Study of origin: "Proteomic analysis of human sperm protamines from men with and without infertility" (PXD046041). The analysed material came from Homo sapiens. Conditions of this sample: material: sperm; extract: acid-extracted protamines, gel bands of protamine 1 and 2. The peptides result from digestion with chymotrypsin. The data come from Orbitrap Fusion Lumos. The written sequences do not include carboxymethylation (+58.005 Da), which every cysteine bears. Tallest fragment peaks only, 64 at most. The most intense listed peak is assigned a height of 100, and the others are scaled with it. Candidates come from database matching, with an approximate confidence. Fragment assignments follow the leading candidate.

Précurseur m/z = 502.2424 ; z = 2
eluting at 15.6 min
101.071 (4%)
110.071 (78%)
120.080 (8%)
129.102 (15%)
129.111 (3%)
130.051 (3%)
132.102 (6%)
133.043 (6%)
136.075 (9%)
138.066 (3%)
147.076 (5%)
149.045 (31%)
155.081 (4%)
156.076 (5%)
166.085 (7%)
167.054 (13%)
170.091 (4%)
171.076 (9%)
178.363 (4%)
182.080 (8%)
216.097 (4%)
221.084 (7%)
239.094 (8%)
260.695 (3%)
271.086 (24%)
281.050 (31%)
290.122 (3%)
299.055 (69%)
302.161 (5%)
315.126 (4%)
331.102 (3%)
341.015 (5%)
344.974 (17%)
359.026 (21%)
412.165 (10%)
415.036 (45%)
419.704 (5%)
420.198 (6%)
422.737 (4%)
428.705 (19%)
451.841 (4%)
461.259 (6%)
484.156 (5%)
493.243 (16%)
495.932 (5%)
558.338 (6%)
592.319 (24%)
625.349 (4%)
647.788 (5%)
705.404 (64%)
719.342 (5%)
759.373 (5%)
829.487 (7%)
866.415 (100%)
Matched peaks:
110.07,imm H
120.08,imm F
166.09,y1
271.09,a2
412.17,b3
419.70,b7^2
493.24,y4
592.32,y5
705.40,y6
866.42,y7
Matches:
1) HCIVGRNF, 99%
Formula: C43H66N14O12S
Calculated monoisotopic mass: 1002.4705 Da
Backbone bonds with an ion: 5 of 7
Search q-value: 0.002